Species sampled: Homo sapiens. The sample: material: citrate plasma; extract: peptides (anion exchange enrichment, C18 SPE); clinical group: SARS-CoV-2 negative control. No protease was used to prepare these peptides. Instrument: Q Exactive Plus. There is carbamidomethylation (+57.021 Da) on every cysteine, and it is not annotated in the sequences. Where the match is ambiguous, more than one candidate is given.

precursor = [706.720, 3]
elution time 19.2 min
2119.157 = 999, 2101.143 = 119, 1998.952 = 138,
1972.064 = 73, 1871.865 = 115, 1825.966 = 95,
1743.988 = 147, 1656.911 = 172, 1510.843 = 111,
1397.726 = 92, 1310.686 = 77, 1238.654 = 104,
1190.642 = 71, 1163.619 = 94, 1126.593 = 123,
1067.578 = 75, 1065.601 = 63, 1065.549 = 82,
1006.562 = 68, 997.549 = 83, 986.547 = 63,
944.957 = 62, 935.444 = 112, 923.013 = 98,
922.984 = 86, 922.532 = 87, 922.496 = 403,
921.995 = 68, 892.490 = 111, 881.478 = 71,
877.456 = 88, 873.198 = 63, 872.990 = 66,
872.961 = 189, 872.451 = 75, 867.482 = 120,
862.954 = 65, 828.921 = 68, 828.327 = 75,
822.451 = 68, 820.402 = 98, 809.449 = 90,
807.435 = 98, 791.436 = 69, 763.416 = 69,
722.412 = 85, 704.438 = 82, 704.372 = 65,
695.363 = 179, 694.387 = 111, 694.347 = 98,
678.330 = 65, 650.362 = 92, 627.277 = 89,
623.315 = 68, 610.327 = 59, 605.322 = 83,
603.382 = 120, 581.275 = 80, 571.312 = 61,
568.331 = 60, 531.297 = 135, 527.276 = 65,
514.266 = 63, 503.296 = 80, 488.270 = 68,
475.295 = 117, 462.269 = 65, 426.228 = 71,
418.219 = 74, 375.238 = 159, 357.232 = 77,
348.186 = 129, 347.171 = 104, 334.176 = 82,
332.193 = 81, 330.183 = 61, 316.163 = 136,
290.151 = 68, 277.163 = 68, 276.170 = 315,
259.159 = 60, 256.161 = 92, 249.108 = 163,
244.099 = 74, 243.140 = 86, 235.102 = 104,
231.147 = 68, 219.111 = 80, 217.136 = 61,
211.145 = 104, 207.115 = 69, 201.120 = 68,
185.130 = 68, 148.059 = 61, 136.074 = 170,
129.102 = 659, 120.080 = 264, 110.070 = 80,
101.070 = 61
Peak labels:
475.30,y4
603.38,y5 +K
704.44,y6 +T
867.48,y7 +Y
1238.65,y10 +LEE
1656.91,y14
872.45,y15²⁺ +S
922.00,y16²⁺ +V
276.17,b2 +FK
375.24,b3 +V
462.27,b4 +S
722.41,b6 +FL
809.45,b7 +S
822.45,b14²⁺
1825.97,y16-NH3
357.23,b3-H2O
791.44,b7-H2O
1397.73,b12-NH3
316.16,int(VSF-H2O)
334.18,int(VSF)
120.08,immonium F
136.07,immonium Y
Potential peptides:
* FKVSFLSALEEYTKKLNT [99%]
PTMs: none | Formula: C99H156N22O29 | Calculated monoisotopic mass: 2117.1409 Da | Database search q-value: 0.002 | Protein's organism: Homo sapiens | Order not shown by the fragments: F1-K2, F5-L6, L9-E11, K15-T18